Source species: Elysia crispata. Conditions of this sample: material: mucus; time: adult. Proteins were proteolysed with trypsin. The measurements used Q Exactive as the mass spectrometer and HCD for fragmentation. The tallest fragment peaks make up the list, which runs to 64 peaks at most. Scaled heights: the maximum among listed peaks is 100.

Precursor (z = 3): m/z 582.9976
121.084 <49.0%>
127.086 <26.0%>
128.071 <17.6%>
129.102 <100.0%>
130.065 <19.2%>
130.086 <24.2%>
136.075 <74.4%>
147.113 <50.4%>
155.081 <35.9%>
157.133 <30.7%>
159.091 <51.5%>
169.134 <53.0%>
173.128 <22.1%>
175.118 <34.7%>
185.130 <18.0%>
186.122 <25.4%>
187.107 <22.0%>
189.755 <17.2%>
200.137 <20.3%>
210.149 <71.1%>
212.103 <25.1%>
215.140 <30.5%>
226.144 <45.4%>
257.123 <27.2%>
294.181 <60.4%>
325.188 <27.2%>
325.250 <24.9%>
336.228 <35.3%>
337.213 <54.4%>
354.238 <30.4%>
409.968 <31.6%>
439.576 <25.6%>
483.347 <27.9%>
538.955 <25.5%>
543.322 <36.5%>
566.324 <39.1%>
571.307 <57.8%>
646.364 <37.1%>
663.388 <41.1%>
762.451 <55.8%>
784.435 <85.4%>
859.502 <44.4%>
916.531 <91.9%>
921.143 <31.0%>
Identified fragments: y1 at 147.113, y2 at 294.181, y5 at 663.388, y6 at 762.451, y7 at 859.502, y8 at 916.531, b2 at 185.130, b5 at 571.307, y1-18 at 129.102, y1-17 at 130.086, y5-17 at 646.364, a2 at 157.133, PVQ internal at 325.188
Possible sequences:
1) IAKEEIFGPVQQIFK (confident, 99%)
Theoretical neutral mass: 1745.9716 Da; Error: -0.4 ppm; Intensity explained: 36%; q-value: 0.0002; Order not fixed by the main ion series: I1-A2, K3-E5, I6-F7, Q11-I13